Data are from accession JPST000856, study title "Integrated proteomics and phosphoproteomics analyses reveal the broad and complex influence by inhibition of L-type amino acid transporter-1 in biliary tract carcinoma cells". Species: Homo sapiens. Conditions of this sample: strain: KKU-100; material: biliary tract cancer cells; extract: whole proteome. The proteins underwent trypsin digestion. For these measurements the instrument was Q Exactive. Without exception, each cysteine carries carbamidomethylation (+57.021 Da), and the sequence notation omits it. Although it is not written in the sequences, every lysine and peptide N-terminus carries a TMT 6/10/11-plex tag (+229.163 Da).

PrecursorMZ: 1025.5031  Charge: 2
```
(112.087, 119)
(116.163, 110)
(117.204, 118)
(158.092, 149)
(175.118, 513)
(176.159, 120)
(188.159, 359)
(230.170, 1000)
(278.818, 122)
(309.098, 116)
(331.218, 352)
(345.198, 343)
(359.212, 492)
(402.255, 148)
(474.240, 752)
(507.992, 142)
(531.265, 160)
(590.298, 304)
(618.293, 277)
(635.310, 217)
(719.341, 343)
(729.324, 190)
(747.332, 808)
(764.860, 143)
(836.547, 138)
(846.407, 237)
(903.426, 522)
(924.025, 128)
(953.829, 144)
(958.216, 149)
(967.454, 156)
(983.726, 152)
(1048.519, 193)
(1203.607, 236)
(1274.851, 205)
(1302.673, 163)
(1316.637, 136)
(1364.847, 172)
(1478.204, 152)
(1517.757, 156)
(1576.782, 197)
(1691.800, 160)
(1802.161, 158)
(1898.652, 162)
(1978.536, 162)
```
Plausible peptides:
  EDGSEVGVGGAQVTGSNTR as its M+1 isotope 0.90
Modified residues: only the fixed ones | Formula: C79[13C]4H138N25[15N]O34 | Calculated monoisotopic mass: 2047.9973 Da | Observed mass: 2048.992 Da (M+1 peak) | Stretches of unproven order: V8-V13, T14-T18
Fragment matches:
```
(112.087, 119) <imm R-NH3>
(116.163, 110) <unknown>
(117.204, 118) <unknown>
(158.092, 149) <y1-NH3>
(175.118, 513) <y1>
(176.159, 120) <unknown>
(188.159, 359) <unknown>
(230.170, 1000) <whole tag>
(278.818, 122) <unknown>
(309.098, 116) <unknown>
(331.218, 352) <a1>
(345.198, 343) <unknown>
(359.212, 492) <b1>
(402.255, 148) <unknown>
(474.240, 752) <b2>
(507.992, 142) <unknown>
(531.265, 160) <b3>
(590.298, 304) <a4>
(618.293, 277) <b4>
(635.310, 217) <y6>
(719.341, 343) <a5>
(729.324, 190) <b5-H2O>
(747.332, 808) <b5>
(764.860, 143) <unknown>
(836.547, 138) <unknown>
(846.407, 237) <b6>
(903.426, 522) <b7>
(924.025, 128) <unknown>
(953.829, 144) <unknown>
(958.216, 149) <unknown>
(967.454, 156) <unknown>
(983.726, 152) <unknown>
(1048.519, 193) <unknown>
(1203.607, 236) <y13>
(1274.851, 205) <unknown>
(1302.673, 163) <y14>
(1316.637, 136) <unknown>
(1364.847, 172) <unknown>
(1478.204, 152) <unknown>
(1517.757, 156) <unknown>
(1576.782, 197) <unknown>
(1691.800, 160) <unknown>
(1802.161, 158) <unknown>
(1898.652, 162) <unknown>
(1978.536, 162) <unknown>
```